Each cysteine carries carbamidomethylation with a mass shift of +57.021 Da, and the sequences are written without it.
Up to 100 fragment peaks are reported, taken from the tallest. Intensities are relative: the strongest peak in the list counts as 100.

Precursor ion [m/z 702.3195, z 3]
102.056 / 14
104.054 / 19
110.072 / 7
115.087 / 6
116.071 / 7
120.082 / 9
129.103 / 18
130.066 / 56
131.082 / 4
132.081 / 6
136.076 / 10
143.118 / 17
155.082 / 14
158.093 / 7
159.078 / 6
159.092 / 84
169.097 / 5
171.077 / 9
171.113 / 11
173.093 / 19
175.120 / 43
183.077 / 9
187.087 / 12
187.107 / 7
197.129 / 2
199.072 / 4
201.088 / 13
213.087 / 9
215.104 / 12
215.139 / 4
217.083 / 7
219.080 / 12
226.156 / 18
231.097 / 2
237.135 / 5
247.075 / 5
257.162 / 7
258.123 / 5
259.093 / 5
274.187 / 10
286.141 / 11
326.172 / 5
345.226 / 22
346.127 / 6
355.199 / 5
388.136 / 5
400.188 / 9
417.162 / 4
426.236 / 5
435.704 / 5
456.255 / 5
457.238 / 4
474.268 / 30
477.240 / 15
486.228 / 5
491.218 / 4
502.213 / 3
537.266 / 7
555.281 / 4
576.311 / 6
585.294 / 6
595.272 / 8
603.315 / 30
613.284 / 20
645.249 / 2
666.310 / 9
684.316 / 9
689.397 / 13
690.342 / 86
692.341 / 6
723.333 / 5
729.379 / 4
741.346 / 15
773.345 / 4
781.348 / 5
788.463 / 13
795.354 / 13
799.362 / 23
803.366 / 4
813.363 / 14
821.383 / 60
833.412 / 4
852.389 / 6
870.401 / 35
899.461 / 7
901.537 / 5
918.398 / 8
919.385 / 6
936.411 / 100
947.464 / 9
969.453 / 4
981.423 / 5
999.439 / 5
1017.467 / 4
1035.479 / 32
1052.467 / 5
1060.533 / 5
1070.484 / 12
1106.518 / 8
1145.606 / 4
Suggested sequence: EAPKEEEWAVDMSEEAVR (99%)
Calculated mass: 2103.9419 Da
Source protein: Eukaryotic translation initiation factor 5 (NCU00366, Q7RYU2)
Assignments: 102.056: a1; 104.054: M immonium; 143.118: internal AV-CO; 158.093: y1-NH3; 159.092: W immonium; 169.097: internal AP; 171.113: internal AV; 173.093: a2; 175.120: y1; 183.077: b2-H2O; 187.107: internal VD-CO; 199.072: internal SE-H2O; 201.088: b2; 215.104: internal VD; 217.083: internal SE; 219.080: internal MS; 226.156: internal PK; 231.097: internal EE-CO; 247.075: internal DM; 257.162: y2-NH3; 258.123: internal WA; 259.093: internal EE; 274.187: y2; 286.141: internal AVD; 345.226: y3; 346.127: internal SEE; 355.199: internal PKE; 388.136: internal EEE; 417.162: internal SEEA; 426.236: b4; 456.255: y4-H2O; 457.238: y4-NH3; 474.268: y4; 491.218: b8-H2O²⁺; 537.266: b5-H2O; 555.281: b5; 585.294: y5-H2O; 603.315: y5; 613.284: internal PKEEE; 666.310: b6-H2O; 684.316: b6; 690.342: y6; 795.354: b7-H2O; 799.362: internal PKEEEW; 803.366: y7-H2O; 813.363: b7; 821.383: y7; 918.398: y8-H2O; 919.385: y8-NH3; 936.411: y8; 981.423: b8-H2O; 999.439: b8; 1017.467: y9-H2O; 1035.479: y9; 1052.467: b9-H2O; 1070.484: b9; 1106.518: y10

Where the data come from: The sample was sourced from Neurospora crassa. Conditions of this sample: strain: FGSC 2489; genotype: wild type; medium: Vogel's salts, pre-grown on 2% sucrose; treatment: cellobiose; dose: 0.5%; time: 2 minute. Digestion protease: trypsin. Spectrometer: Q Exactive.